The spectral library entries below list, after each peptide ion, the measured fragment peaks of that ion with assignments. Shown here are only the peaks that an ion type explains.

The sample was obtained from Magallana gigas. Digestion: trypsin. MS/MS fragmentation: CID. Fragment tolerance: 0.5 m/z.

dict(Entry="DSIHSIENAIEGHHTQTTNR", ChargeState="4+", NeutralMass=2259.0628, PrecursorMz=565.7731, productMz=np.array([432.1, 453.3, 455.8, 484.5, 491.4, 493.8, 498.0, 526.4, 548.2, 590.9, 603.6, 647.6, 649.3, 653.3, 683.2, 720.4, 739.9, 782.4, 857.5, 896.5, 967.4, 968.5]), h=np.array([26, 6, 8, 37, 6, 15, 16, 34, 11, 88, 16, 100, 32, 5, 18, 6, 10, 10, 5, 7, 30, 13]), annotation=["y11+++", "b4", "y12+++", "b9++", "y4", "y13+++", "y8++", "y9++", "b15+++", "y10++", "y16+++", "y11++", "y17+++", "b6", "y12++", "y6", "y13++", "b7", "y7", "b8", "b9", "b9 iso1"])
Conf.: 0.99

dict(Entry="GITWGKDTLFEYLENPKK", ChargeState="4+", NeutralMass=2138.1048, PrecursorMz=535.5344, productMz=np.array([446.6, 478.0, 486.7, 511.0, 561.7, 584.4, 623.7, 641.1, 651.4, 657.4]), h=np.array([5, 7, 4, 6, 6, 22, 9, 3, 8, 100]), annotation=["y7++", "b9-H2O++", "y4", "y8++", "y14+++", "y9++", "y15+++", "y10++", "y16-H2O+++", "y16+++"])
Conf.: 0.99

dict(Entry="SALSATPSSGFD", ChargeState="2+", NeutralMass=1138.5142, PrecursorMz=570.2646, productMz=np.array([412.1, 425.1, 430.3, 512.2, 531.3, 561.2, 609.3, 710.3, 715.4, 781.4, 868.4, 1006.5]), h=np.array([13, 2, 51, 14, 46, 60, 54, 100, 2, 5, 6, 5]), annotation=["b5-H2O", "y4", "b5", "y5", "b6", "parent-H2O++", "y6", "y7", "b8", "y8", "y9", "b11"])
Conf.: 0.99

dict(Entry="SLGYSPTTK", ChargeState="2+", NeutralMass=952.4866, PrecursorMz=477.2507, productMz=np.array([173.1, 201.1, 393.2, 421.1, 446.3, 468.5, 533.3, 587.3, 696.4, 753.5, 754.6]), h=np.array([18, 15, 3, 6, 3, 17, 19, 4, 5, 100, 1]), annotation=["a2", "b2", "a4", "b4", "y4", "parent-H2O++", "y5", "b6-H2O", "y6", "y7", "y7 iso1"])
Conf.: 0.99